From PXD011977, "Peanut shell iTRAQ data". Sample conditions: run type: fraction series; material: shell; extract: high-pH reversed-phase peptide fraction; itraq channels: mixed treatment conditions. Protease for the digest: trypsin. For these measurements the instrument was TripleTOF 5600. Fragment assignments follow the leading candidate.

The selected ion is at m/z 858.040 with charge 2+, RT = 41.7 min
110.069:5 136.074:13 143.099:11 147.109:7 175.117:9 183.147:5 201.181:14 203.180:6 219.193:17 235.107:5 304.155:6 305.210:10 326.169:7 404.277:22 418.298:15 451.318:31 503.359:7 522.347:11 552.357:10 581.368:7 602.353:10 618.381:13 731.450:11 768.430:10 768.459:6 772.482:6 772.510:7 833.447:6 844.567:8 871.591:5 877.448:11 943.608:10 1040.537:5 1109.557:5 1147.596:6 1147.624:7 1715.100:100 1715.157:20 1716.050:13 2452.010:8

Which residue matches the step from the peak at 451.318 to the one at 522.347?
The spacing comes out at 71.029. That corresponds to alanine (A), residue mass 71.037.

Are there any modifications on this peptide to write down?
Yes, specifically an iTRAQ 8-plex tag on the N-terminus and an iTRAQ 8-plex tag on K10.

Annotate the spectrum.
{"y1+": 451.318, "y2+": 522.347, "y4+": 772.510, "b1+": 404.277, "b2+": 503.359, "b3+": 618.381, "b4+": 731.450, "b6+": 943.608, "precursor+": 1715.100, "imm(H)": 110.069, "cleaved tag": 305.210}

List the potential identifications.
[iTRAQ8plex]-VVDLIVHIAK[iTRAQ8plex], probability 99%

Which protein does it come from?
Glyceraldehyde-3-phosphate dehydrogenase (Ahy_A03g014022, A0A445DWQ9), residues 326 to 335; it is shared, with other genes numbering 1.

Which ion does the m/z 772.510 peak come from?
At m/z 772.510 the ion is y4+, which denotes the last 4 residues (HIAK), charge 1+.

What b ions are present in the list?
b1, b2, b3, b4 and b6.